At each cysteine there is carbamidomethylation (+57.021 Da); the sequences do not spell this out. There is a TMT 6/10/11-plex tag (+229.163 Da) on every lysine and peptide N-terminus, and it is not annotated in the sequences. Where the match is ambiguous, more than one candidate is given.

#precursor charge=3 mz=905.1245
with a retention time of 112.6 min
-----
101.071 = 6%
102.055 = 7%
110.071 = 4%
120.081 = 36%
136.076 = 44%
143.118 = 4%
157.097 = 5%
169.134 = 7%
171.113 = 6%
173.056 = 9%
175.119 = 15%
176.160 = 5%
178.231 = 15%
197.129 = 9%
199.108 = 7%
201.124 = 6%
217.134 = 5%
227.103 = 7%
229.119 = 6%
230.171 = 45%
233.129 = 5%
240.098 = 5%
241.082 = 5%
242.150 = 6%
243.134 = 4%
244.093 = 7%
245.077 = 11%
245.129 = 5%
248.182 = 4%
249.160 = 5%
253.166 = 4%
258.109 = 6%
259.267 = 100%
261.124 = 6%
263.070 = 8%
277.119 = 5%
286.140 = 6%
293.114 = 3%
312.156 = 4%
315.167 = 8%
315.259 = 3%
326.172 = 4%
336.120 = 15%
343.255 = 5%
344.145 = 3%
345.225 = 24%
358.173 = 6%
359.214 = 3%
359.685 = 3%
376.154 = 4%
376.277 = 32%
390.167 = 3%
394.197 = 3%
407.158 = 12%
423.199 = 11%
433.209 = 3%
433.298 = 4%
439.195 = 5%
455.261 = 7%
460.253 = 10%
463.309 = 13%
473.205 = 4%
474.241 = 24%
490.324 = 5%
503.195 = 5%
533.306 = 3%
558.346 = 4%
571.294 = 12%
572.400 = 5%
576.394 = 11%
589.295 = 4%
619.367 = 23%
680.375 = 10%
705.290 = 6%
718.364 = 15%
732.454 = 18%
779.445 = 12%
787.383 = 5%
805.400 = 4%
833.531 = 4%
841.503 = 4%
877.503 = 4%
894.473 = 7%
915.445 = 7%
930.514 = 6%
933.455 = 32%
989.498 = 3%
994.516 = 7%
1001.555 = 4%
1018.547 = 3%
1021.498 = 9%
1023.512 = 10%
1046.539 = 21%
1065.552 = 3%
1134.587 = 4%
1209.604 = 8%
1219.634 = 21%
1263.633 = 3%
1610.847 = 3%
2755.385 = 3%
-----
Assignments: y1 +R 175.119; y3 +GL 345.225; y4 +D 460.253; y5 +E 589.295; y9 1021.498; y10 +I 1134.587; y11 +E 1263.633; b1 +E 359.214; b2 +D 474.241; b3 +P 571.294; b4 +F 718.364; b5 +S 805.400; b6 +Q 933.455; b7 +L 1046.539; b8 +Y 1209.604; y17-H2O++ 989.498; b5-H2O 787.383; b6-H2O 915.445; a7 1018.547; internal IDG 286.140; internal IDGF 433.209; immonium Q 101.071; immonium E 102.055; immonium F 120.081; immonium Y 136.076; cleaved tag 230.171
Best match: EDPFSQLYLQEIDGFIEDGLR [confident]
Calculated monoisotopic mass: 2712.3486 Da | Explained intensity: 37% | Measured neutral mass: 2712.352 Da

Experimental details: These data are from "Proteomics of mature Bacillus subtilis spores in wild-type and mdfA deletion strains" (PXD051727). The biological source of the sample is Bacillus subtilis PY79. Sample details: strain: PY79; material: mature spores; extract: high pH reversed-phase peptide fraction; fraction: 3. Proteolysis: trypsin. Spectrometer: Orbitrap Fusion.